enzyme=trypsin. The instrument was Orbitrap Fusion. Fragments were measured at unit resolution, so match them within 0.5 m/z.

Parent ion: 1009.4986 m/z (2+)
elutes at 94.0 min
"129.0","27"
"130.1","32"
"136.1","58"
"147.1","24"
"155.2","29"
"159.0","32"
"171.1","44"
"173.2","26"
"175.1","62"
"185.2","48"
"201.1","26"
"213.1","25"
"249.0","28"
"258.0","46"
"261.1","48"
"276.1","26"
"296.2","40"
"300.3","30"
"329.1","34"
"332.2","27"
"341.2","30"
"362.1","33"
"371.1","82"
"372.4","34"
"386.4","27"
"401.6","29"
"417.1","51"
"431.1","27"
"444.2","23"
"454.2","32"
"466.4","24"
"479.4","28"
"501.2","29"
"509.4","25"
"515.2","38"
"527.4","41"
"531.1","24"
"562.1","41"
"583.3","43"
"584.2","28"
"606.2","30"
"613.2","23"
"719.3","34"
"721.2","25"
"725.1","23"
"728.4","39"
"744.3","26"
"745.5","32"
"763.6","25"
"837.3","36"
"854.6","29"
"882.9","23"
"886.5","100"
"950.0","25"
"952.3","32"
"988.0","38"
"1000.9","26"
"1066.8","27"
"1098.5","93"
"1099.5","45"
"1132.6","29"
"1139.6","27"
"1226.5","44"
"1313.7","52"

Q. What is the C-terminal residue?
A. Arginine (R).

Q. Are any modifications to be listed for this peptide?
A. No.

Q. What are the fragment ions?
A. {"y1": 175.1, "b2": 261.1, "a3": 332.2, "y3": 417.1, "y9++": 501.2, "b5": 606.2, "y5-H2O": 613.2, "y6": 728.4, "y15-H2O++": 763.6, "y8": 886.5, "y10": 1098.5, "y10 isotope": 1099.5, "b11": 1132.6, "y12": 1226.5, "y13": 1313.7}

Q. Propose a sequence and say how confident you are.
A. LFVDMVSGAPDSAPVDELR
Match confidence: 0.99

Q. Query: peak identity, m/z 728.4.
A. The m/z 728.4 peak is y6, meaning the last 6 residues (PVDELR), charge 1+.

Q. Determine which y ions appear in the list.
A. y1, y3, y6, y8, y9, y10, y12 and y13.